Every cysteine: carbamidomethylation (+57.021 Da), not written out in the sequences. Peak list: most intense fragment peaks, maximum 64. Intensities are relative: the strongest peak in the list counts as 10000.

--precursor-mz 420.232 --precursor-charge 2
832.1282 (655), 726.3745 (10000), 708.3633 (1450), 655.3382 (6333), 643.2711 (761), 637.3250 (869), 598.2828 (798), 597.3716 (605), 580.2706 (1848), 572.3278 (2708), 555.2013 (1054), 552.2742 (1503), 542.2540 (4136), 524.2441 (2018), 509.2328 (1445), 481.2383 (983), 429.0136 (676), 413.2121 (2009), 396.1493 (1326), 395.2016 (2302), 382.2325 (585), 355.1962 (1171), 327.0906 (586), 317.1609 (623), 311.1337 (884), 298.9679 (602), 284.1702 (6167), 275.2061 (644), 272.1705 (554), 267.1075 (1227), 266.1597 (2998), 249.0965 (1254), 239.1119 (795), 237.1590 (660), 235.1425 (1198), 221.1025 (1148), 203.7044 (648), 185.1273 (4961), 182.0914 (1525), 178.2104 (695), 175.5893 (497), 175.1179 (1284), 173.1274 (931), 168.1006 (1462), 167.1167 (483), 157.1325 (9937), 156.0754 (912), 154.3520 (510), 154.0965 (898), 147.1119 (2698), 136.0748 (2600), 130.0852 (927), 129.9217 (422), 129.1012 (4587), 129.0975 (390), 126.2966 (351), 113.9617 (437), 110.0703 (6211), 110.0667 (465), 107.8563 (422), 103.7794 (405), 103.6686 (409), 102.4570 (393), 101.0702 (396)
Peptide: IAIEEHK
Reliability: almost certain
Modifications: none
Formula: C37H62N10O12
From protein: C4-type zinc ribbon domain-containing protein (Fjoh_0234, A5FNF0)
Protein positions: 73-79
Taxon: Flavobacterium johnsoniae
Peaks accounted for: Imm-H 110.07 | y1-18 129.10 | y1-17 130.09 | y1 147.11 | a2 157.13 | b2-18 167.12 | b2 185.13 | internal EH-28 239.11 | internal EH-18 249.10 | y2-18 266.16 | internal EH 267.11 | y2 284.17 | y3-18 395.20 | internal EEH 396.15 | y3 413.21 | internal IEEH 509.23 | y4-18 524.24 | y4 542.25 | y5-18 637.33 | y5 655.34 | y6-18 708.36 | y6 726.37

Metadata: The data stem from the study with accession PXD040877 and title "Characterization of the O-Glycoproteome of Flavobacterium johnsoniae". Sample origin: Flavobacterium johnsoniae UW101. Conditions of this sample: strain: UW101; material: soluble fraction; extract: SDS-PAGE gel bands, trypsin digest. Enzymatic digestion was performed using trypsin. The instrument was Orbitrap Fusion Lumos.